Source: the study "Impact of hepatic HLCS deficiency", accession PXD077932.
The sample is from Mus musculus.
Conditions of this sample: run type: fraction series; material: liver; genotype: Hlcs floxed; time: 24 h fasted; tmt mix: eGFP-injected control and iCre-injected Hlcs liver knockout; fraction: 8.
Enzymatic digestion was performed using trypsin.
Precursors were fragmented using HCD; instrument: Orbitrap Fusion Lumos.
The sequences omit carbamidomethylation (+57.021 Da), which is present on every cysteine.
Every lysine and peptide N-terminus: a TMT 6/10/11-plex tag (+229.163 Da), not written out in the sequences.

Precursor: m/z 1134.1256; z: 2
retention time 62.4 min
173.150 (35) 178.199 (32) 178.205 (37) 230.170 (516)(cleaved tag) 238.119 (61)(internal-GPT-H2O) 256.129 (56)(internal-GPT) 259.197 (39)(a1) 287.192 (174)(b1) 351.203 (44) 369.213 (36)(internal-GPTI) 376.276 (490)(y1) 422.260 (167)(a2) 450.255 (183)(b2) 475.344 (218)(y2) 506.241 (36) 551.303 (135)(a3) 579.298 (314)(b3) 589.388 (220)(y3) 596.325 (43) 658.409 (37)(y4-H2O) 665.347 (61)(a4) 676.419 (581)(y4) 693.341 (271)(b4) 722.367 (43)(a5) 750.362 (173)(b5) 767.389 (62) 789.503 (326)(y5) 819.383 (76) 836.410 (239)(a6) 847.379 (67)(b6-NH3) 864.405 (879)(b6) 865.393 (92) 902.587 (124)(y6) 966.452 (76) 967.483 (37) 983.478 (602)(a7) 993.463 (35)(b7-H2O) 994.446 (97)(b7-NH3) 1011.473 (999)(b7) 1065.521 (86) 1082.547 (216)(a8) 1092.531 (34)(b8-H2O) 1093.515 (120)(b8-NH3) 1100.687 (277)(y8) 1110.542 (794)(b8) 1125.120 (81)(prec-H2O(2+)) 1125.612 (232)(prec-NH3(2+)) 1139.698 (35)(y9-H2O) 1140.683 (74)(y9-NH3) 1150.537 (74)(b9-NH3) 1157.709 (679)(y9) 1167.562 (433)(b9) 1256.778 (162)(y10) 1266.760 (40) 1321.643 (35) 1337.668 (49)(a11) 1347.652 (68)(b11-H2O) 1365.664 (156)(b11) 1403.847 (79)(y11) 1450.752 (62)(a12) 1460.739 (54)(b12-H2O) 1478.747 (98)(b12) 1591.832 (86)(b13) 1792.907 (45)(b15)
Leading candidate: GYENGNFVGPTIISNVK (99%)
Molecular formula: C97[13C]8H165N23[15N]2O30 | Precursor mass error: +0.1 ppm | Intensity explained: 94% | Cleavages seen: 15 of 16 | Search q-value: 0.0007 | Source protein: Methylmalonate-semialdehyde/malonate-semialdehyde dehydrogenase [acylating], mitochondrial (Aldh6a1, Q9EQ20) | Species: Mus musculus | Observed mass: 2266.237 Da